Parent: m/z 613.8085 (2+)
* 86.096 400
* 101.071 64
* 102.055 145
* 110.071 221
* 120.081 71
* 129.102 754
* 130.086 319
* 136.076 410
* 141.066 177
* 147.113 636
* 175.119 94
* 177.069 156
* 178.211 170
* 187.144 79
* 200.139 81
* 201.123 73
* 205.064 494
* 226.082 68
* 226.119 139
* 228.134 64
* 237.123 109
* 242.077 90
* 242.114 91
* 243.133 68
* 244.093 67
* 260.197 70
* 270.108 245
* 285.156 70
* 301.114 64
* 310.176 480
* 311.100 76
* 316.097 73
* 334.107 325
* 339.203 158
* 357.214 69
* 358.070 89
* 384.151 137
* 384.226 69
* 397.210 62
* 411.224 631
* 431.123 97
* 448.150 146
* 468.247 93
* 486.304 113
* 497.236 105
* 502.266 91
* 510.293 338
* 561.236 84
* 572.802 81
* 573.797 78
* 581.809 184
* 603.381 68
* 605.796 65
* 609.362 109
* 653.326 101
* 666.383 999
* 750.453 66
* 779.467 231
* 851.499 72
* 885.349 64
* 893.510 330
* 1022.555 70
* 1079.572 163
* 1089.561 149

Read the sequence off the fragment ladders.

Precursor record: m/z 613.8085 | charge 2+ | neutral mass 1225.602 Da.

Beginning at water plus a proton (19.018), read the y ions from the C-terminus:
y1 147.113: +128.095 = K
y2 310.176: +163.063 = Y
y3 411.224: +101.048 = T
y4 510.293: +99.069 = V
y5 609.362: +99.069 = V
y6 666.383: +57.021 = G
y7 779.467: +113.084 = L/I
y8 893.510: +114.043 = N
y9 1022.555: +129.045 = E
y10 1079.572: +57.017 = G
From the last y ion to the intact peptide (MH+): 147.04 = M(+15.99)

b series, read from the N-terminus, beginning at a proton (1.007):
b2 205.064: +204.057 = perhaps G + M(+15.99) (order unknown)
b3 334.107: +129.043 = E
b4 448.150: +114.043 = N
b5 561.236: +113.086 = L/I

Calculated mass 1225.601 Da; matched peptide M(ox)GENIGVVTYK. Caveat: nothing in these steps tells L from I.

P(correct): 0.99
Annotated peaks:
mz,ion
86.096,immonium L/I
102.055,immonium E
129.102,y1-H2O
130.086,y1-NH3
136.076,immonium Y
141.066,b2-CH4SO
147.113,y1
177.069,a2
200.139,int. NI-CO
201.123,int. VT
205.064,b2
226.082,int. EN-H2O
228.134,int. NI
244.093,int. EN
270.108,b3-CH4SO
285.156,int. NIG
301.114,int. GEN
310.176,y2
316.097,b3-H2O
334.107,b3
357.214,int. GVVT
384.151,b4-CH4SO
384.226,int. NIGV
411.224,y3
431.123,b4-NH3
448.150,b4
497.236,b5-CH4SO
510.293,y4
561.236,b5
581.809,parent-CH4SO^2
609.362,y5
653.326,b7-CH4SO
666.383,y6
779.467,y7
893.510,y8
1022.555,y9
1079.572,y10